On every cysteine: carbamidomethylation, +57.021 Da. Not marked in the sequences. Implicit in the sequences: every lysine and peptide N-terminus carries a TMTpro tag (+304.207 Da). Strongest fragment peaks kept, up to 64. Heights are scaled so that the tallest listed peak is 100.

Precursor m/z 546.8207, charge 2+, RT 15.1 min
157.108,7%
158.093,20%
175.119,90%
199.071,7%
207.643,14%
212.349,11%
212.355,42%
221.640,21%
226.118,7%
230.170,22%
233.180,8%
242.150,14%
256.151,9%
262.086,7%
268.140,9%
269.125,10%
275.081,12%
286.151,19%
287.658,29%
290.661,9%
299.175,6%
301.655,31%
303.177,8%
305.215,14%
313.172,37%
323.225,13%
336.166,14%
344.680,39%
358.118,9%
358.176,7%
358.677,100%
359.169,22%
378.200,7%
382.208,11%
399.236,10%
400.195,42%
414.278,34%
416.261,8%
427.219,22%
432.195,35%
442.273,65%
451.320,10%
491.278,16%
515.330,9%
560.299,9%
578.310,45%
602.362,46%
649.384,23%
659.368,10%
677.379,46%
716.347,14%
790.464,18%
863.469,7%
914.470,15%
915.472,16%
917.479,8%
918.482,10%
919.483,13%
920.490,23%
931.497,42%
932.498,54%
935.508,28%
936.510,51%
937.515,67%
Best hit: GESVLQR, probability 0.98
Theoretical neutral mass: 1091.6260 Da | Error: +0.8 ppm | Share of listed intensity explained: 27% | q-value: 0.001 | Precursor neutral mass: 1091.627 Da | Order not fixed by the main ion series: G1-E2
Peak annotations:
y1 175.119
y2 303.177
y3 416.261
y4 515.330
y5 602.362
b2 491.278
b3 578.310
b4 677.379
b5 790.464
y1-H2O 157.108
y1-NH3 158.093
y2-NH3 286.151
y3-NH3 399.236
b3-H2O 560.299
b4-H2O 659.368
a4 649.384
intact tag 305.215

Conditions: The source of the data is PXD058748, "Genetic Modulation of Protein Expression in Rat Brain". The sample was prepared from Rattus norvegicus. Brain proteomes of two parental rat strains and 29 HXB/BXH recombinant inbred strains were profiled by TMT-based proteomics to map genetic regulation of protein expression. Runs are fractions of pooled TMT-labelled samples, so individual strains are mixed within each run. Recorded for this sample: material: whole brain. Protein digestion was performed with trypsin. Spectra were recorded on Orbitrap Fusion using HCD fragmentation.